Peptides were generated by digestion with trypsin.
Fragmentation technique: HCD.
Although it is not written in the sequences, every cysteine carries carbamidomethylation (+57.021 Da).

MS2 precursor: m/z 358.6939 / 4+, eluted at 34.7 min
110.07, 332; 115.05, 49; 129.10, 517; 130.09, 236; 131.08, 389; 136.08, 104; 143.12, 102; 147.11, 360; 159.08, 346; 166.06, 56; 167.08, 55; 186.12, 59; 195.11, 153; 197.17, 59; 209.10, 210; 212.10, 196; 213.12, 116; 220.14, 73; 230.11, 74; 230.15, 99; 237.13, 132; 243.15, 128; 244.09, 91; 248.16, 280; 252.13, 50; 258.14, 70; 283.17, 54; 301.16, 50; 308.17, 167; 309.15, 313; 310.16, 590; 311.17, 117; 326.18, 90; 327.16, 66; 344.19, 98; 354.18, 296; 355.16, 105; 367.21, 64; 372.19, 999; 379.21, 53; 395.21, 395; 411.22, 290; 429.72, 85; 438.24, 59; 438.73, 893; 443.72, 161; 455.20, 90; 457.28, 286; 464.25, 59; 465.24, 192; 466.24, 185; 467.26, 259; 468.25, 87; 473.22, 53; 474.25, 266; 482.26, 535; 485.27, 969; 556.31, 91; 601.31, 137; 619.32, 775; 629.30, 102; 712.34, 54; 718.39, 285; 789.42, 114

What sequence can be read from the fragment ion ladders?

Precursor neutral mass is 1430.746 Da (m/z 358.6939, charge state 4+).

Series: y; read from: C-terminus; start: water plus a proton (19.018):
y1 147.11: +128.09 = K
y2 248.16: +101.05 = T
y3 411.22: +163.06 = Y
y4 482.26: +71.04 = A
y5 619.32: +137.06 = H
y6 718.39: +99.07 = V
y7 789.42: +71.03 = A
Remainder from the last y ion to MH+: 642.33 = a gap, not read here

With a proton (1.007) as the starting point, the b ladder from the N-terminus reads:
b2 186.12: +185.11 = possibly G + K (order not shown)
b3 243.15: +57.03 = G
b4 372.19: +129.04 = E
b5 485.27: +113.08 = L/I
b6 556.31: +71.04 = A

Given the precursor mass, the b ion at 556.31 and the y ion at 789.42 break bonds that are 87.03 apart: S

Putting the steps together: <185.11>GELASAVHAYTK. This is not a full sequence. Any L could be I.

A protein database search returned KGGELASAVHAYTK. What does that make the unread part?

Gap 185.11 -> KG (185.116)
Total: 1430.752 Da calculated, 1430.746 Da from the precursor.

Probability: 0.99
Labelled peaks:
110.07: H immonium
115.05: GG internal
129.10: y1-18
130.09: y1-17
131.08: AS-28 internal
136.08: Y immonium
147.11: y1
159.08: AS internal
186.12: b2
209.10: HA internal
212.10: ASA-18 internal
230.11: ASA internal
230.15: y2-18
237.13: VH internal
243.15: b3
244.09: GGE internal
248.16: y2
258.14: SAV internal
301.16: y5-18^2
308.17: AVH internal
310.16: y5^2
344.19: a4
372.19: b4
379.21: AVHA internal
395.21: y7^2
411.22: y3
429.72: y8-18^2
438.73: y8^2
457.28: a5
464.25: y4-18
465.24: y9-18^2
467.26: b5-18
473.22: HAYT internal
474.25: y9^2
482.26: y4
485.27: b5
556.31: b6
601.31: y5-18
619.32: y5
718.39: y6
789.42: y7